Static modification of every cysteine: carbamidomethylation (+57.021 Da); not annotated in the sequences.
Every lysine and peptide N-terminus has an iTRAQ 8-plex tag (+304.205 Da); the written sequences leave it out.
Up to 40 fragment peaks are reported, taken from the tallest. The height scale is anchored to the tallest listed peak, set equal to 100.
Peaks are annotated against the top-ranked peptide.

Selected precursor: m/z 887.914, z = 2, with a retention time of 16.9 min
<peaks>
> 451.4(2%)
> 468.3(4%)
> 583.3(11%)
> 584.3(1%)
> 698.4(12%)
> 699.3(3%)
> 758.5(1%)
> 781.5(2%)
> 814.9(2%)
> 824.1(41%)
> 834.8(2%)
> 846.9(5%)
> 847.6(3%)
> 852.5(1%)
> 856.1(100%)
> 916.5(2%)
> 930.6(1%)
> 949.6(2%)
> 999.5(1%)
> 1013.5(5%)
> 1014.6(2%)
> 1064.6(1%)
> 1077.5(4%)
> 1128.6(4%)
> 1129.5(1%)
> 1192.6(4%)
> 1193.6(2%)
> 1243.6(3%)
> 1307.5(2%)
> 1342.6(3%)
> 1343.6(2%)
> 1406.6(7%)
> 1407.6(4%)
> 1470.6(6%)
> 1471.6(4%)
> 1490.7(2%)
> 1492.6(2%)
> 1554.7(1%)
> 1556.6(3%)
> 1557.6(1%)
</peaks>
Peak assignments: 758.5 = y3 +CM(+15.99)K | 1077.5 = y6 +M(+15.99)AT | 1192.6 = y7 +D | 468.3 = b1 +Y | 583.3 = b2 +D | 698.4 = b3 +D | 916.5 = b5 +M(+15.99)A | 584.3 = b2+i | 699.3 = b3+i | 1193.6 = y7+i
Call: YDDM(+15.99)ATCM(+15.99)K
P(correct): 90%
Theoretical neutral mass: 1773.8197 Da
Order not shown by the fragments: M4-A5, C7-K9

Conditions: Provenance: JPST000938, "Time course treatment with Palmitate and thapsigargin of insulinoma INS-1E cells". The biological source of the sample is Rattus rattus. Sample details: material: INS-1E insulinoma cells; strain: INS-1E. The protease used was trypsin. Fragment spectra were generated by CID and measured on LTQ Orbitrap Velos. Fragment masses are of low resolution, good to about 0.5 m/z.